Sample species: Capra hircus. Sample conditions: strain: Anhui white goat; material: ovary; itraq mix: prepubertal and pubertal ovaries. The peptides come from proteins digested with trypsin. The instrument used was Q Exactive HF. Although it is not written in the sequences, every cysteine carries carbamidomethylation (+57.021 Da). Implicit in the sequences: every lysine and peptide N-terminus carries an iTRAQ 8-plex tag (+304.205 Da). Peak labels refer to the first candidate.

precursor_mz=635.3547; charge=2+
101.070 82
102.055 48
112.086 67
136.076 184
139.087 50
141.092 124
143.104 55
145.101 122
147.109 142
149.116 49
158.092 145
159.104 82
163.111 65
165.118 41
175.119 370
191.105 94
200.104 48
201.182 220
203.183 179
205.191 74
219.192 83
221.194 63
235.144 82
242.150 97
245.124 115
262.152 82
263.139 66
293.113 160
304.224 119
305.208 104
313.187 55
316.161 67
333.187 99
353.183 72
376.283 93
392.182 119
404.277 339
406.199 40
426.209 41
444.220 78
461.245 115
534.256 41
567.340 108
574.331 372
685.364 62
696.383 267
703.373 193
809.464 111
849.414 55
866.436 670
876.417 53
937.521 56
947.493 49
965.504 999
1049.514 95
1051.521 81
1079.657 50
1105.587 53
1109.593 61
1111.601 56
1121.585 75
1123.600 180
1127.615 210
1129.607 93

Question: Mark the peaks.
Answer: 175.119 y1 +R | 262.152 y2 +S | 333.187 y3 +A | 461.245 y4 +Q | 574.331 y5 +L | 703.373 y6 +E | 866.436 y7 +Y | 404.277 b1 +V | 567.340 b2 +Y | 696.383 b3 +E | 809.464 b4 +L | 937.521 b5 +Q | 158.092 y1-NH3 | 245.124 y2-NH3 | 316.161 y3-NH3 | 444.220 y4-NH3 | 685.364 y6-H2O | 849.414 y7-NH3 | 376.283 a1 | 200.104 internal-QA | 242.150 internal-LQ | 293.113 internal-YE | 313.187 internal-LQA | 406.199 internal-YEL | 534.256 internal-YELQ | 101.070 immonium Q | 102.055 immonium E | 112.086 immonium R-NH3 | 136.076 immonium Y

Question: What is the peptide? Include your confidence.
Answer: VYELQASR
P(correct): 99%
Alternatives: n/a